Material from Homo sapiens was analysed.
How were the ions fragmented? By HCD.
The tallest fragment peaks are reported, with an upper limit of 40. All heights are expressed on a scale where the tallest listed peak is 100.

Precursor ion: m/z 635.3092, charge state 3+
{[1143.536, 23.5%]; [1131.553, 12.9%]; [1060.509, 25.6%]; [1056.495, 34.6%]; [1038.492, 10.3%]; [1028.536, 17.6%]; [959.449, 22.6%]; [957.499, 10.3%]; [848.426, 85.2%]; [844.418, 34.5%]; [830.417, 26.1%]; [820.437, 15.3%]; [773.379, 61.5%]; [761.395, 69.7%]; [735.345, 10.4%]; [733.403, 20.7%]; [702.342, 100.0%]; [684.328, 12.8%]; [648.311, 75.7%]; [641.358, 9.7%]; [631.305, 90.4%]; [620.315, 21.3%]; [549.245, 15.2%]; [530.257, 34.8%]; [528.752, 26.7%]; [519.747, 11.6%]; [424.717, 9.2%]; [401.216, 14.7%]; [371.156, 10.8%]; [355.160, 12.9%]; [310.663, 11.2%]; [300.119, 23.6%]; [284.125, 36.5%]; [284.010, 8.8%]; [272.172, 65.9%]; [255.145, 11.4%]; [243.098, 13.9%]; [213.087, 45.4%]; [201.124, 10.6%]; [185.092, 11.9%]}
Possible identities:
  YRDNVISPDAAATEEPR (prob. 99%)
Modifications: none; Calculated mass: 1902.9072 Da; Precursor mass error: -0.7 ppm; Bonds covered: 12 of 16; Taxon: Homo sapiens; Measured neutral mass: 1902.906 Da
What each peak is:
{[1143.536, 23.5%] <y11>; [1131.553, 12.9%] <b10>; [1060.509, 25.6%] <b9>; [1056.495, 34.6%] <y10>; [1038.492, 10.3%] <y10-H2O>; [1028.536, 17.6%] <?>; [959.449, 22.6%] <y9>; [957.499, 10.3%] <?>; [848.426, 85.2%] <b7>; [844.418, 34.5%] <y8>; [830.417, 26.1%] <b7-H2O>; [820.437, 15.3%] <a7>; [773.379, 61.5%] <y7>; [761.395, 69.7%] <b6>; [735.345, 10.4%] <?>; [733.403, 20.7%] <a6>; [702.342, 100.0%] <y6>; [684.328, 12.8%] <y6-H2O>; [648.311, 75.7%] <b5>; [641.358, 9.7%] <?>; [631.305, 90.4%] <y5>; [620.315, 21.3%] <a5>; [549.245, 15.2%] <b4>; [530.257, 34.8%] <y4>; [528.752, 26.7%] <y10²⁺>; [519.747, 11.6%] <y10-H2O²⁺>; [424.717, 9.2%] <b7²⁺>; [401.216, 14.7%] <y3>; [371.156, 10.8%] <internal SPDA>; [355.160, 12.9%] <internal PDAA>; [310.663, 11.2%] <?>; [300.119, 23.6%] <internal SPD>; [284.125, 36.5%] <internal PDA>; [284.010, 8.8%] <?>; [272.172, 65.9%] <y2>; [255.145, 11.4%] <y2-NH3>; [243.098, 13.9%] <?>; [213.087, 45.4%] <internal PD>; [201.124, 10.6%] <internal IS>; [185.092, 11.9%] <internal SP>}